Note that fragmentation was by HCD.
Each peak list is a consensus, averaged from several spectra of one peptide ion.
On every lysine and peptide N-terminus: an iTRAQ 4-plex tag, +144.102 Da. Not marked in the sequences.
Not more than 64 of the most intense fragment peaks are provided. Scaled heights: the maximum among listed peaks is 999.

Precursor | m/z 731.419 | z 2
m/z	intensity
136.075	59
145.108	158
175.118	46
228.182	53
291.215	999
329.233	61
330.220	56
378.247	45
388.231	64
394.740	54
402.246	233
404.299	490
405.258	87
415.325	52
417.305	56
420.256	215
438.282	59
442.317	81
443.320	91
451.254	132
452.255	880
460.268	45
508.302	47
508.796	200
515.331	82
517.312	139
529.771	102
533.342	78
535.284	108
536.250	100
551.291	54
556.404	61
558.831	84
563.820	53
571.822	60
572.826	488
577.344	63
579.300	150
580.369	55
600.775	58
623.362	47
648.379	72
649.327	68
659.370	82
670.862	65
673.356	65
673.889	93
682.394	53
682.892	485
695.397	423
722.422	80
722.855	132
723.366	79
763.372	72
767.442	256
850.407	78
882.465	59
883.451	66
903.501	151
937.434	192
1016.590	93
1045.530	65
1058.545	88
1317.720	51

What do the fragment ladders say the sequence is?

The precursor sits at m/z 731.419 with charge 2+, so the neutral mass is 1460.823 Da.

Here is the y series, read from the C-terminus and starting from water plus a proton (19.018):
y1 291.215: +272.197 = K(+144.10)
y2 404.299: +113.084 = L/I
y3 533.342: +129.043 = E
y5 767.442: +234.100 = possibly A + Y, or F + S, or H + P (order not shown)
y6 882.465: +115.023 = D
y7 1045.530: +163.065 = Y
From the last y ion to the intact peptide (MH+): 416.30 = K(+144.10) with the terminal +144.10

b ions in order from the N-terminus, measured from a proton (1.007):
b1 417.305: +416.298 = K(+144.10) with the terminal +144.10
b2 580.369: +163.064 = Y
b3 695.397: +115.028 = D
b? 1058.545: +363.148 = residues left unassigned
Going from the last b ion to the whole peptide (MH+ minus water): 385.28 = possibly K(+144.10) + L/I (order not shown)

Together the steps give KYD<gap 234.100>ELK, with each open stretch written as its mass. L is written for L/I.

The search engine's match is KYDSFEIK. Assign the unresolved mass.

The gap of 234.100 is SF, calculated 234.100.
The whole peptide comes to 1460.824 Da, against 1460.823 measured.

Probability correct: 0.99
Ion assignments: 291.22 y(1) | 404.30 y(2) | 695.40 b(3) | 767.44 y(5) | 145.11 intact tag | 529.77 b(6)++ | 1058.55 b(6) | 515.33 y(3)-H2O | 722.42 prec-H2O++ | 533.34 y(3) | 1045.53 y(7) | 882.47 y(6) | 136.08 imm(Y) | 417.31 b(1) | 580.37 b(2)